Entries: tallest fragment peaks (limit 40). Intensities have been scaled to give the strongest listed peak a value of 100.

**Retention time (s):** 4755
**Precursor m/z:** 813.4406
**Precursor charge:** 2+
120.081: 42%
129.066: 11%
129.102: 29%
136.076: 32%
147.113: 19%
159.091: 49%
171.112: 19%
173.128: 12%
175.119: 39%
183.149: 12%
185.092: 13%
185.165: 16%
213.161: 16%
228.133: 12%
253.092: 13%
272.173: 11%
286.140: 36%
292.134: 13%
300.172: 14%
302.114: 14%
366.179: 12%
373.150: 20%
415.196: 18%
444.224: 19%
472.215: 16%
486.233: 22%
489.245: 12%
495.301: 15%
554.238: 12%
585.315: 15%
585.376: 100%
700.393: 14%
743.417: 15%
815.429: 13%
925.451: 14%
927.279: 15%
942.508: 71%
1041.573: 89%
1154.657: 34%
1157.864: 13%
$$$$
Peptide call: VADWLVQNDPSLLR
How sure: 0.99
Modifications: none
Chemical formula: C73H116N20O22
Calculated mass: 1624.8573 Da
Precursor error: +5.7 ppm
Cleavages seen: 8 of 13
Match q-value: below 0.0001
Protein's organism: Mus musculus
Neutral mass: 1624.867 Da
Stretches of unproven order: V1-A2, Q7-N8, P10-L13
Fragment matches: 159.09 W immonium; 171.11 b2; 175.12 y1; 185.09 internal PS; 185.17 internal LV-CO; 213.16 internal LV; 228.13 internal VQ; 286.14 b3; 300.17 internal WL; 302.11 internal DW; 373.15 internal ADW; 415.20 internal DWL; 444.22 a4; 472.22 b4; 486.23 internal ADWL; 585.32 b5; 585.38 y5; 700.39 y6; 942.51 y8; 1041.57 y9; 1154.66 y10

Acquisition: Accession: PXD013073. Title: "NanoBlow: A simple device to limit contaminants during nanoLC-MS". The sample was sourced from Mus musculus. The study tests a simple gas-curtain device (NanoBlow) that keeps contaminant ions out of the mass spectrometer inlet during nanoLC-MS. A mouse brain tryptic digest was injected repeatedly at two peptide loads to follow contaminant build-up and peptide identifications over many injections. The protease here was trypsin. Acquired on Q Exactive with HCD.